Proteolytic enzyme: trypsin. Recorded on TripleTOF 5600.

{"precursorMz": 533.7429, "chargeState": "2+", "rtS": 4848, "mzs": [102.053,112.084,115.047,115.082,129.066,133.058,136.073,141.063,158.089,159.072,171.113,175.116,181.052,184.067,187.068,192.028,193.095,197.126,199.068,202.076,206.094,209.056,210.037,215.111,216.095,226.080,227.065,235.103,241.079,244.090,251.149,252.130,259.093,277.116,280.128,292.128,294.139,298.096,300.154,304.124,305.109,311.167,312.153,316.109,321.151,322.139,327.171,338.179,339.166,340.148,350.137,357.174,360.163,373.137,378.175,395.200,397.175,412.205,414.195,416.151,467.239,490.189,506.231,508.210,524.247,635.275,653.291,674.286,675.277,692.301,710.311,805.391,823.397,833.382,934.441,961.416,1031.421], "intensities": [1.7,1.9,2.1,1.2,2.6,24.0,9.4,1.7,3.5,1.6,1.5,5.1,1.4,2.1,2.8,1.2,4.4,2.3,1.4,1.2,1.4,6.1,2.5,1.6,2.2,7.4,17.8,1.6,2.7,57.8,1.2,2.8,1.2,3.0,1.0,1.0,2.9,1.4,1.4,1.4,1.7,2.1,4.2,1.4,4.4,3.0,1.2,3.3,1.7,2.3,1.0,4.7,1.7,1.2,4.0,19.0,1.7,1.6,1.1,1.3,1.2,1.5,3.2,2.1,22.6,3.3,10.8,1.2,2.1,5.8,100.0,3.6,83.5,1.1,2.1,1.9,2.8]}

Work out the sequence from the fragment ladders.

The precursor's neutral mass is 1065.471 Da, given m/z 533.7429 and charge 2+.

y series | from C-terminus | start H2O + H+ (19.018):
y1 175.116: +156.098 = R
y2 338.179: +163.063 = Y
y3 395.200: +57.021 = G
y4 524.247: +129.047 = E
y5 653.291: +129.044 = E
y6 710.311: +57.020 = G
y7 823.397: +113.086 = L/I
Step from the last y ion to MH+: 243.08 = a gap, perhaps D + Q, or E + N, or G + W

In the b series, reading runs from the N-terminus and begins at a proton (1.007):
b2 244.090: +243.083 = a gap, perhaps D + Q, or E + N, or G + W
b3 357.174: +113.084 = L/I
b4 414.195: +57.021 = G

Together the steps give [243.083 Da]LGEEGYR, with each open stretch written as its mass. L = Leu or Ile.

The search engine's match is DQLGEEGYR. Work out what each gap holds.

243.083 Da is DQ, whose residues add up to 243.086.
Calculated mass 1065.473 Da; observed 1065.471 Da.

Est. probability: 0.99
Peaks accounted for: 102.053 = immonium E; 136.073 = immonium Y; 158.089 = y1-NH3; 171.113 = internal LG; 175.116 = y1; 187.068 = internal GE; 216.095 = a2; 226.080 = b2-H2O; 227.065 = b2-NH3; 241.079 = internal EE-H2O; 244.090 = b2; 259.093 = internal EE; 300.154 = internal LGE; 316.109 = internal GEE; 321.151 = y2-NH3; 338.179 = y2; 339.166 = b3-H2O; 340.148 = b3-NH3; 357.174 = b3; 378.175 = y3-NH3; 395.200 = y3; 397.175 = b4-NH3; 412.205 = y7^2; 414.195 = b4; 506.231 = y4-H2O; 524.247 = y4; 635.275 = y5-H2O; 653.291 = y5; 692.301 = y6-H2O; 710.311 = y6; 805.391 = y7-H2O; 823.397 = y7; 934.441 = y8-NH3